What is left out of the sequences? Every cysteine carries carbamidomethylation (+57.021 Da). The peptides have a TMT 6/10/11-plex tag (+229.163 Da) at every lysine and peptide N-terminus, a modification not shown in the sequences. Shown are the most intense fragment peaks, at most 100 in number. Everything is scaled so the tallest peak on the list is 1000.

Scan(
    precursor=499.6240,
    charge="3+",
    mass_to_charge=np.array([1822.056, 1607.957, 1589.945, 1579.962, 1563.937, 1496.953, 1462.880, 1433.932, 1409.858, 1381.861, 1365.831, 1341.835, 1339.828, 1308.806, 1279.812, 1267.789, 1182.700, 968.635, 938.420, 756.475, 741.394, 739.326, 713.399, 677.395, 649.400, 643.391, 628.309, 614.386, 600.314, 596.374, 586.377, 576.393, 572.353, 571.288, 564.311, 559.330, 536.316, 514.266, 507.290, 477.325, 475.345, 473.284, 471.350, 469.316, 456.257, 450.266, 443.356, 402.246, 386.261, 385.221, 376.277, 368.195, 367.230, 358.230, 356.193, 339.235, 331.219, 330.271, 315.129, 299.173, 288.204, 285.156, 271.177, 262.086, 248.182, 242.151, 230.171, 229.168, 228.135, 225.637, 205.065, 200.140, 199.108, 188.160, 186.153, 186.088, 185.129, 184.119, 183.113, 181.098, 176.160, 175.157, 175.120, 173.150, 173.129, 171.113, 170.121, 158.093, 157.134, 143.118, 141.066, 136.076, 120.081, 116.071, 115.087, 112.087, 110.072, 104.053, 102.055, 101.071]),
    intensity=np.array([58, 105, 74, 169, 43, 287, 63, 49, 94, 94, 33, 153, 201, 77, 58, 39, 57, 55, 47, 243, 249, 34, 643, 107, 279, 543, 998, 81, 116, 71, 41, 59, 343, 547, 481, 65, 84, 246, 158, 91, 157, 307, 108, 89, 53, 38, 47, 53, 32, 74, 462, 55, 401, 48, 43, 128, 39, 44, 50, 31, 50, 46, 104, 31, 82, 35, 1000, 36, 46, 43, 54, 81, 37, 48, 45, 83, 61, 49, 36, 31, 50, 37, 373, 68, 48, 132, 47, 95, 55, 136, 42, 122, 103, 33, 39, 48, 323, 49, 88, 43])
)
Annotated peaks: 175.120 [y1] | 288.204 [y2] | 402.246 [y3] | 473.284 [y4] | 572.353 [y5] | 643.391 [y6] | 756.475 [y7] | 367.230 [b1] | 184.119 [b1²⁺] | 514.266 [b2] | 571.288 [b3] | 628.309 [b4] | 741.394 [b5] | 158.093 [y1-NH3] | 271.177 [y2-NH3] | 385.221 [y3-NH3] | 456.257 [y4-NH3] | 450.266 [b2-CH4SO] | 507.290 [b3-CH4SO] | 564.311 [b4-CH4SO] | 677.395 [b5-CH4SO] | 339.235 [a1] | 600.314 [a4] | 713.399 [a5] | 228.135 [int(GGI)] | 242.151 [int(AVA)] | 262.086 [int(M[Oxidation]GG)] | 285.156 [int(VAN)] | 299.173 [int(ANI)] | 356.193 [int(AVAN)] | 104.053 [Imm-M] | 110.072 [Imm-H] | 112.087 [Imm-R-NH3] | 230.171 [whole tag]
Suggested sequence: HM[Oxidation]GGILAVANIR - 0.99
Modifications: oxidation on M2
Molecular formula: C62[13C]4H114N19[15N]O17S
Mass error: +0.4 ppm
Backbone bonds with an ion: 11 of 11
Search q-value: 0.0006
Protein: Prolyl endopeptidase (PREP, P48147)
Residues: 494-505
Observed mass: 1495.850 Da
Residues the ladder does not order: none

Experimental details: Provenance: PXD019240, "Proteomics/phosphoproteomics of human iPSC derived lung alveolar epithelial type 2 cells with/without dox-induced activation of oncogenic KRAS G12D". Taxonomy: Homo sapiens. Sample conditions: strain: iPSC line with NKX2-1 GFP and SFTPC tdTomato reporters; material: iPSC-derived alveolar epithelial type 2 cells; genotype: doxycycline-inducible KRAS G12D in AAVS1; extract: whole proteome; tmt mix: doxycycline vs vehicle. Proteins were proteolysed with trypsin. The instrument used was Q Exactive HF-X. Peaks come from MaxQuant's processed lists, in which most multiply charged fragments are given as 1+.